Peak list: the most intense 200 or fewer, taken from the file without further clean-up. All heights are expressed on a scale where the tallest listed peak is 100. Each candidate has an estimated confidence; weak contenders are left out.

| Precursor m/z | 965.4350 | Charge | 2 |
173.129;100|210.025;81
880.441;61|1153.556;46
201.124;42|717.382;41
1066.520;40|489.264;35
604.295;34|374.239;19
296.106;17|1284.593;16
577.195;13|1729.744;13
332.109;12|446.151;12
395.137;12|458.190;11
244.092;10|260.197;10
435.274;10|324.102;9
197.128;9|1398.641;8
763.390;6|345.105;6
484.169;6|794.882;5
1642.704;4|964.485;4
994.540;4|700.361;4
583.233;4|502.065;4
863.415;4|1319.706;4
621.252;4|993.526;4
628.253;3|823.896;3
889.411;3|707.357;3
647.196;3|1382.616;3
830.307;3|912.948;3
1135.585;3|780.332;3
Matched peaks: 173.129: a2 | 201.124: b2 | 244.092: int(EN) | 260.197: y2 | 332.109: int(SDE) | 345.105: int(DDN) | 374.239: y3 | 446.151: int(SDEN) | 458.190: int(LDDN) | 489.264: y4 | 604.295: y5 | 628.253: b6-H2O | 717.382: y6 | 863.415: y7-NH3 | 880.441: y7 | 1066.520: y8 | 1153.556: y9 | 1284.593: y10 | 1398.641: y11 | 1642.704: y13 | 1729.744: y14
Best candidate: TVSDENMSWYLDDNIK - very high, 99%
Chemical formula: C83H124N20O31S
Share of listed intensity explained: 70%
Cleavages seen: 12 of 15
Neutral mass: 1928.855 Da
Specificity: one end was not made by the enzyme

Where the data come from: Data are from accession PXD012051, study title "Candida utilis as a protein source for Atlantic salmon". The sample originates from Salmo salar. Sample conditions: material: blood plasma. The sample was digested using trypsin. Mass spectrometer used: Q Exactive.